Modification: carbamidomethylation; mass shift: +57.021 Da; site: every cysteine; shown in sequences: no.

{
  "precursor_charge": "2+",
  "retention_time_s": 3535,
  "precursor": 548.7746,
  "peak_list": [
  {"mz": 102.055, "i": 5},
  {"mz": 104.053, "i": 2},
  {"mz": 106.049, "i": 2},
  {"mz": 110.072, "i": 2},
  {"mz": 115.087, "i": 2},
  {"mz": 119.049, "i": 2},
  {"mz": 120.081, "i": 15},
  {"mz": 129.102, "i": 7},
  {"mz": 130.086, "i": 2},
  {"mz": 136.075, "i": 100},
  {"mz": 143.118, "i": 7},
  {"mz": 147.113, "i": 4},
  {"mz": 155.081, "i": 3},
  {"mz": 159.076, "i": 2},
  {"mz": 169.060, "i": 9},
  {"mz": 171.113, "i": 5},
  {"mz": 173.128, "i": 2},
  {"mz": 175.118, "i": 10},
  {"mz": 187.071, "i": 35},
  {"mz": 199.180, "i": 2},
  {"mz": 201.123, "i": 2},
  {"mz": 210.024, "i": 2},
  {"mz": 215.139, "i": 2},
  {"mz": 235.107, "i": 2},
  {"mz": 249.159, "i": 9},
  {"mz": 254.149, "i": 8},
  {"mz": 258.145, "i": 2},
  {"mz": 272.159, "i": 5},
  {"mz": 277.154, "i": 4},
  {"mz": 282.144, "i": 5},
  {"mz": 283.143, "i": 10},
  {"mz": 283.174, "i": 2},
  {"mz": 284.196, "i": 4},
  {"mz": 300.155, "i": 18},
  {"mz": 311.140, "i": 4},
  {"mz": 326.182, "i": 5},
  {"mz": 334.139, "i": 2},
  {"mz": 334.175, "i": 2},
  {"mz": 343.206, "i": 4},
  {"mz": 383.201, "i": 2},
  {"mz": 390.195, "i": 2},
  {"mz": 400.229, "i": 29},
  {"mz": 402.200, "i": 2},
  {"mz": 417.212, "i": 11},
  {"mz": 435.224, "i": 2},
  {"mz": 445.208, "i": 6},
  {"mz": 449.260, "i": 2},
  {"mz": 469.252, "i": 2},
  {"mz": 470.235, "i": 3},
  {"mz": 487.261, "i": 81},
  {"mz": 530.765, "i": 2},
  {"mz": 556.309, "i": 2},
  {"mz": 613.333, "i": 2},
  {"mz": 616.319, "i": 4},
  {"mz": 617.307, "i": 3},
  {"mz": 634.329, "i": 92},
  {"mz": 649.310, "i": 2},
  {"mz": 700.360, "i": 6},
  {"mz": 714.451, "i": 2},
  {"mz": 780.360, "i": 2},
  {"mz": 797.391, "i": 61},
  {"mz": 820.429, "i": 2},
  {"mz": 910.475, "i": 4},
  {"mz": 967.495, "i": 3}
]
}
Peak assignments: {"175.12": "y1 +R", "343.21": "y3 +PA", "400.23": "y4 +G", "487.26": "y5 +S", "634.33": "y6 +F", "797.39": "y7 +Y", "910.48": "y8 +L", "967.50": "y9 +G", "187.07": "b2 +EG", "300.16": "b3 +L", "326.18": "y3-NH3", "383.20": "y4-NH3", "469.25": "y5-H2O", "470.24": "y5-NH3", "616.32": "y6-H2O", "617.31": "y6-NH3", "780.36": "y7-NH3", "390.20": "y7-H2O 2+", "169.06": "b2-H2O", "282.14": "b3-H2O", "445.21": "b4-H2O", "102.06": "a1", "159.08": "a2", "272.16": "a3", "155.08": "int GP", "235.11": "int FS", "249.16": "int LY-CO", "277.15": "int LY", "283.14": "int YF-CO", "311.14": "int YF", "334.18": "int GLY", "120.08": "F immonium", "136.08": "Y immonium"}
Ranked matches:
1) EGLYFSGPAR (confident, 99%)
Share of listed intensity explained: 85%
Bond coverage: 8 of 9
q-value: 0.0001
Likely co-fragmented peptide: GILISGPPGTGK [z=2] - y1 147.11, b2 171.11, b3 284.20, y6 556.31, y7 613.33, y8 700.36

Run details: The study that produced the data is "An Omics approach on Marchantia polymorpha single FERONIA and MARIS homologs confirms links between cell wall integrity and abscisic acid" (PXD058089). Species sampled: Marchantia polymorpha. Protease: trypsin. Fragmentation was carried out by HCD, with Q Exactive Plus as the instrument.